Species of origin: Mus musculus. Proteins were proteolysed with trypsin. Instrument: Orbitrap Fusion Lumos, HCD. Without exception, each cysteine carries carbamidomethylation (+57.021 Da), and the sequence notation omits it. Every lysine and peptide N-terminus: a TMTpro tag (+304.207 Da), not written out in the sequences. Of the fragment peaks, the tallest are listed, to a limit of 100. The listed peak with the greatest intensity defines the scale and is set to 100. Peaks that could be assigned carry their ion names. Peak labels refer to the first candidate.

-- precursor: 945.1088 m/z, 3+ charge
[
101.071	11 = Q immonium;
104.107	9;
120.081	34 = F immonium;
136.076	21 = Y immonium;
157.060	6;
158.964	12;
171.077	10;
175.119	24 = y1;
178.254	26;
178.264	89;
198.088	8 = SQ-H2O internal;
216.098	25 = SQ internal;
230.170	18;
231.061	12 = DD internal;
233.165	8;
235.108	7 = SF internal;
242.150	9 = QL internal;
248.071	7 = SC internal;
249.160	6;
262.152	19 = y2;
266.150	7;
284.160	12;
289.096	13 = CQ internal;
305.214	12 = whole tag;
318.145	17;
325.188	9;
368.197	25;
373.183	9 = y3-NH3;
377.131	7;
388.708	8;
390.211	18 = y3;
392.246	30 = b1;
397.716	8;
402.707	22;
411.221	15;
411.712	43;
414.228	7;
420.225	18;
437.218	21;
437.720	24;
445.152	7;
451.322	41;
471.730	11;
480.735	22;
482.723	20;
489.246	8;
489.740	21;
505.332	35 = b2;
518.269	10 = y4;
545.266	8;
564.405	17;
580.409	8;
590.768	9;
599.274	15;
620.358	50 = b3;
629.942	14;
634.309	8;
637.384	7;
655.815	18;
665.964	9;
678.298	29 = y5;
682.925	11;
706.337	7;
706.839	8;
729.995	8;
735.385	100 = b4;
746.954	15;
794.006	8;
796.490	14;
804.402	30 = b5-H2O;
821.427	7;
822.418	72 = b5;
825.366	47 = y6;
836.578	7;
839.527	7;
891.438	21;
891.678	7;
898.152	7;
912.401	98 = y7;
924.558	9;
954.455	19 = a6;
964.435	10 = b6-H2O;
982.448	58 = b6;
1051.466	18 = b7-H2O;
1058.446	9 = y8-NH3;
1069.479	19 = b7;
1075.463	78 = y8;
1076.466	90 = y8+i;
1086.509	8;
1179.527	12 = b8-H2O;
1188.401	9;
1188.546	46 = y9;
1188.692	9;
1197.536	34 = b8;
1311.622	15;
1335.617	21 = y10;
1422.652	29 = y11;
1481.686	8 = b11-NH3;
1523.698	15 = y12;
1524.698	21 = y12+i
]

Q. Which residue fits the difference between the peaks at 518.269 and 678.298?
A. With a residue mass of 160.031, cysteine (C) with carbamidomethylation matches the gap of 160.029.

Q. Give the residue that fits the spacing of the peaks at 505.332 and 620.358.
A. The separation is 115.026, consistent with aspartate (D) at residue mass 115.027.

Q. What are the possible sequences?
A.
1. SLDDSCSQLTSFLYSFCQQSR [0.99]

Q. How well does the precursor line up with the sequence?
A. The deviation from the calculated m/z of 945.1079 is +0.9 ppm.

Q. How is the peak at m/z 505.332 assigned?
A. At m/z 505.332: b2, corresponding to the first 2 residues (SL), charge 1+.